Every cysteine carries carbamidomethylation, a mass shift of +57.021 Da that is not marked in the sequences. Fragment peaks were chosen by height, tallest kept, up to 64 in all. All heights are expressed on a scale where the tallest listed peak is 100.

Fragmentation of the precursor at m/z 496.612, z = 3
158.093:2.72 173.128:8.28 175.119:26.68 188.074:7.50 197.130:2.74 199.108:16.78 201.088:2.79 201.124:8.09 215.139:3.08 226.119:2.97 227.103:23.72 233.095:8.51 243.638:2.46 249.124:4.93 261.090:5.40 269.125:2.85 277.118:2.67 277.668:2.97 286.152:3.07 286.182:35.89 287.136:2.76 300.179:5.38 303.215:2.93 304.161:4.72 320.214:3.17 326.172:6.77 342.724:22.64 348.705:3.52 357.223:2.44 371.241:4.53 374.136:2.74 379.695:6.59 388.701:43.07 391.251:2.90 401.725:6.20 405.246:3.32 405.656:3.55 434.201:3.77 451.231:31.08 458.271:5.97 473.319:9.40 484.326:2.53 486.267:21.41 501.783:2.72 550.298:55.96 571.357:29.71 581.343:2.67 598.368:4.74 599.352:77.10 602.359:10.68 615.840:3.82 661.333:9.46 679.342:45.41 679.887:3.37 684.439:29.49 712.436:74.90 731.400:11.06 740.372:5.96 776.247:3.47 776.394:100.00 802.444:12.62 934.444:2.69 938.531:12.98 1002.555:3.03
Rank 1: SLREILPEVFER
Conf.: confident
Not ruled out: none close
Elemental formula: C67H110N18O20
Monoisotopic mass: 1486.8144 Da
Intensity explained: 78%
Cleavages seen: 10 of 11
Source protein: Carbamoyl phosphate synthase large chain, C-terminal section (carB2, O67233)
Location: 316-327
Protein's organism: Aquifex aeolicus
Fragment annotation:
158.093:2.72[y1-NH3] 173.128:8.28[a2] 175.119:26.68[y1] 188.074:7.50[none] 197.130:2.74[none] 199.108:16.78[PE-CO internal] 201.088:2.79[none] 201.124:8.09[b2] 215.139:3.08[none] 226.119:2.97[y3++] 227.103:23.72[PE internal] 233.095:8.51[none] 243.638:2.46[b4++] 249.124:4.93[FE-CO internal] 261.090:5.40[none] 269.125:2.85[none] 277.118:2.67[FE internal] 277.668:2.97[none] 286.152:3.07[y2-H2O] 286.182:35.89[none] 287.136:2.76[y2-NH3] 300.179:5.38[b5++] 303.215:2.93[none] 304.161:4.72[y2] 320.214:3.17[none] 326.172:6.77[PEV internal] 342.724:22.64[none] 348.705:3.52[none] 357.223:2.44[b3] 371.241:4.53[none] 374.136:2.74[none] 379.695:6.59[y6-H2O++] 388.701:43.07[y6++] 391.251:2.90[none] 401.725:6.20[none] 405.246:3.32[b7++] 405.656:3.55[none] 434.201:3.77[y3-NH3] 451.231:31.08[y3] 458.271:5.97[a4] 473.319:9.40[none] 484.326:2.53[none] 486.267:21.41[b4] 501.783:2.72[y8++] 550.298:55.96[y4] 571.357:29.71[a5] 581.343:2.67[b5-H2O] 598.368:4.74[none] 599.352:77.10[b5] 602.359:10.68[none] 615.840:3.82[none] 661.333:9.46[y5-H2O] 679.342:45.41[y5] 679.887:3.37[none] 684.439:29.49[a6] 712.436:74.90[b6] 731.400:11.06[none] 740.372:5.96[none] 776.247:3.47[none] 776.394:100.00[y6] 802.444:12.62[none] 934.444:2.69[none] 938.531:12.98[b8] 1002.555:3.03[y8]

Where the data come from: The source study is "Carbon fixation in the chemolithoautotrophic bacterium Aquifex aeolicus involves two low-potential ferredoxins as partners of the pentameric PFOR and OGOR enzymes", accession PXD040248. The sample derives from Aquifex aeolicus. The sample: strain: VF5; material: cells; medium: SME mineral medium with H2/CO2 and thiosulfate; time: late exponential phase; extract: soluble fraction. Digestion of the proteins employed trypsin. Instrument: Q Exactive (fragmentation by HCD).